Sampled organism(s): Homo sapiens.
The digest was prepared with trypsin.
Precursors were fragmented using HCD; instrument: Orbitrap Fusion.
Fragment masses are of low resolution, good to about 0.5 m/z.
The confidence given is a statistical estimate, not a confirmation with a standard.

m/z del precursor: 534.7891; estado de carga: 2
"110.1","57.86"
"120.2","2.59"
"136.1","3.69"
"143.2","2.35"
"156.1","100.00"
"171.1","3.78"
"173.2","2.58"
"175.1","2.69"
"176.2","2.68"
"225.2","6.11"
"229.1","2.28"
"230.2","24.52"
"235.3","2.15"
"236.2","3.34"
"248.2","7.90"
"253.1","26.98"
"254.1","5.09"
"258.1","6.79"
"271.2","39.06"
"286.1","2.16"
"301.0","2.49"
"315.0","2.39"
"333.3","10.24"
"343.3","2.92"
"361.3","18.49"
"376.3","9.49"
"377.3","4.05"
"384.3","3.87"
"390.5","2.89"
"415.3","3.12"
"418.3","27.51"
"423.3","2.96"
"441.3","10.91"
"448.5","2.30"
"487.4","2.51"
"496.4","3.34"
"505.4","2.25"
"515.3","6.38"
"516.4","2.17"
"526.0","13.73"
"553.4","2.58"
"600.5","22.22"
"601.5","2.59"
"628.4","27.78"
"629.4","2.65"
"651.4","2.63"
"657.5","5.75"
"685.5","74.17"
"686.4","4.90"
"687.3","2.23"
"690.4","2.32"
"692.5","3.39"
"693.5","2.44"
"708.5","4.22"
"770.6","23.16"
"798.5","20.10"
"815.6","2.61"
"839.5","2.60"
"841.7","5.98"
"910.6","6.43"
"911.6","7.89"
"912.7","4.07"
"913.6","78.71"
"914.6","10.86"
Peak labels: 110.1: immonium H, 156.1: y1, 253.1: y2-H2O, 271.2: y2, 333.3: a1, 361.3: b1, 384.3: y3, 418.3: b2, 423.3: y4-H2O, 441.3: y4, 487.4: a3, 515.3: b3, 516.4: b3 isotope, 526.0: prec-H2O(2+), 600.5: a4, 628.4: b4, 629.4: b4 isotope, 651.4: y6, 685.5: b5, 686.4: b5 isotope, 690.4: y7-H2O, 708.5: y7, 770.6: a6, 798.5: b6, 913.6: b7, 914.6: b7 isotope
Leading candidate: (tmt)-MGPLGLDH, probability 0.99
Mods: a TMT 6/10/11-plex tag on the N-terminus
Elemental formula: C44[13C]4H78N11[15N]O13S
Mass error: -0.0 ppm
Intensity explained: 78%
Protein match: Heterogeneous nuclear ribonucleoprotein M (HNRNPM, P52272)
Measured neutral mass: 1067.564 Da
Specificity: one end was not made by the enzyme